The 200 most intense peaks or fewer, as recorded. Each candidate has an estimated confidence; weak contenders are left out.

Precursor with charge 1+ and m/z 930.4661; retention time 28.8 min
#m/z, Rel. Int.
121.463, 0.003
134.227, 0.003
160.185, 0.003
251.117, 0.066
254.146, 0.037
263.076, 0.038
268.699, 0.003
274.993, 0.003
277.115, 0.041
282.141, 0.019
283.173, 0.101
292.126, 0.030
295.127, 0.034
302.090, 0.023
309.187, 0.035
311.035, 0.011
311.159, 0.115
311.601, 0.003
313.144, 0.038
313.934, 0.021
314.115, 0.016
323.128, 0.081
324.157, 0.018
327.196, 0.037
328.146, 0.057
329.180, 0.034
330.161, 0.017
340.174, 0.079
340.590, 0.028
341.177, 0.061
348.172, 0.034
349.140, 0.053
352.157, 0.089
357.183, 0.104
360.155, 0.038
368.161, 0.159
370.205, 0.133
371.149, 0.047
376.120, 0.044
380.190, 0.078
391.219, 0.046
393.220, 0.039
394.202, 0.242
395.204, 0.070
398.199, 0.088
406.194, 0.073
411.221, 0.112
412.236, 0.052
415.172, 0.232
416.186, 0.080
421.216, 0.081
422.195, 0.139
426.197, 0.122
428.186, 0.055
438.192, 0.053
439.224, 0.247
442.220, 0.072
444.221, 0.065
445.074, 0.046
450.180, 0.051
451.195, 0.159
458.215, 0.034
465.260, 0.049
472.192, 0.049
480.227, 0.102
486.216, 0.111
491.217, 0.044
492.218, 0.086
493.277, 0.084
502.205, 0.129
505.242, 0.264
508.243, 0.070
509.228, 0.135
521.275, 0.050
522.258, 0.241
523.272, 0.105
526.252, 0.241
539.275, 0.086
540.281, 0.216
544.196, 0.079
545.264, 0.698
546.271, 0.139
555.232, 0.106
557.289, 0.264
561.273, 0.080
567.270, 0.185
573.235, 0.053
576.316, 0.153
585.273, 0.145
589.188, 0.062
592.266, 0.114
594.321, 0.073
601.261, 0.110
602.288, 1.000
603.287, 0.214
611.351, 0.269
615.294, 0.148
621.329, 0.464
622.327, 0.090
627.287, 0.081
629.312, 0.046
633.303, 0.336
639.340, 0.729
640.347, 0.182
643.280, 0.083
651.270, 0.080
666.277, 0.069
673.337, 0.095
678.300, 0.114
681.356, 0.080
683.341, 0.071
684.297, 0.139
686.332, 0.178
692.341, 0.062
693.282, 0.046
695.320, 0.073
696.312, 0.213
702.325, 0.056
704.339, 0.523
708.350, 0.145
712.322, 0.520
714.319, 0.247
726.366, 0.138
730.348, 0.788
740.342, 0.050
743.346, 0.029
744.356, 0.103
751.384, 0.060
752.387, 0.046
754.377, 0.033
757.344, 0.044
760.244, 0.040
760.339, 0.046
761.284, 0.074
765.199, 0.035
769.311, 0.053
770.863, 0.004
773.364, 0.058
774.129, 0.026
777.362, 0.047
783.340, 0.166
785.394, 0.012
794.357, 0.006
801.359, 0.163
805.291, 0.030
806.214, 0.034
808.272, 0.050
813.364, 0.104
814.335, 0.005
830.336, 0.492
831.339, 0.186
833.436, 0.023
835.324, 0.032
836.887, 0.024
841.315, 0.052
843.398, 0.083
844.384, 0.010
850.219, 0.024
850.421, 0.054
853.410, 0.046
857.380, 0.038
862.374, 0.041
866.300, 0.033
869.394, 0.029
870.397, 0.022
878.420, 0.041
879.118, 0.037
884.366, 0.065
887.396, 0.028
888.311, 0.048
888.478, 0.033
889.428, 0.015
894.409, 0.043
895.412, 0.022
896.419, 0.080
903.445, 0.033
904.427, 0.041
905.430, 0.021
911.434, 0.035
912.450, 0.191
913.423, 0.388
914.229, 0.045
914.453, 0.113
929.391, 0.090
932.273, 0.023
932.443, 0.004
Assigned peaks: 602.288 (y6) | 730.348 (y7) | 639.340 (b7) | 545.264 (y5) | 712.322 (y7-H2O) | 621.329 (b7-H2O) | 913.423 (p-NH3) | 611.351 (a7) | 522.258 (b6-H2O) | 540.281 (b6) | 603.287 (y6 isotope) | 912.450 (p-H2O) | 640.347 (b7 isotope) | 708.350 (b8-H2O) | 546.271 (y5 isotope) | 726.366 (b8) | 622.327 (b7-H2O isotope) | 341.177 (internal PGVS) | 254.146 (internal PGV) | 329.180 (b3) | 292.126 (y2)
Matches: {"TVQGPGVSW": "99%"}
Chemical formula: C42H63N11O13
Monoisotopic mass: 929.4607 Da
Intensity explained: 34%
Backbone bonds with an ion: 6 of 8
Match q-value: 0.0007
Stretches of unproven order: T1-V2, P5-G6

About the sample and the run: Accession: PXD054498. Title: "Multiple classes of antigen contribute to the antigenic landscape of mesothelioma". Taxonomy: Homo sapiens. Recorded for this sample: material: pleural effusion cells; clinical group: epithelioid malignant pleural mesothelioma; extract: HLA class I peptides (W6/32 immunoprecipitation). No digest: the peptides were measured without adding a protease. Recorded on Bruker Daltonics timsTOF series.